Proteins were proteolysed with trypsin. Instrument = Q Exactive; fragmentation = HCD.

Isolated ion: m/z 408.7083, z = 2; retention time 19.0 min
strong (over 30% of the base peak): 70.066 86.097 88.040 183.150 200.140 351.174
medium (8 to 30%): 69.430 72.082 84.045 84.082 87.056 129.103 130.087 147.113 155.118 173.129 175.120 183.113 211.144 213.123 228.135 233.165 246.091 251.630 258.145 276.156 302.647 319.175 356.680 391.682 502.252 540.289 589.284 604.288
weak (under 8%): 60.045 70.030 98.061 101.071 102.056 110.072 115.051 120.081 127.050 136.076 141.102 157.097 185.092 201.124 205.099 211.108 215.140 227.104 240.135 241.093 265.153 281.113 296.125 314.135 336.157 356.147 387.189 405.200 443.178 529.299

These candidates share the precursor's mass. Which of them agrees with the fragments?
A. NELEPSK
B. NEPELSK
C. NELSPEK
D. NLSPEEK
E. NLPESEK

Best fit: D

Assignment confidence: 0.85
Next best: NISPEEK, 0.15
What each peak is for the leading candidate: y1 = 147.113, y2 = 276.156, y3 = 405.200, y4 = 502.252, y4^2 = 251.630, y5 = 589.284, b2 = 228.135, y1-18 = 129.103, y1-17 = 130.087, y2-18 = 258.145, y3-18 = 387.189, b2-17 = 211.108, a1 = 87.056, a2 = 200.140, int SP-28 = 157.097, int LS-28 = 173.129, int LS-18 = 183.113, int SP = 185.092, int LS = 201.124, int PE = 227.104, int SPE-18 = 296.125, int SPE = 314.135, int PEE = 356.147, int SPEE = 443.178, immonium S = 60.045, immonium P = 70.066, immonium E-18 = 84.045, immonium K-17 = 84.082, immonium L/I = 86.097, immonium E = 102.056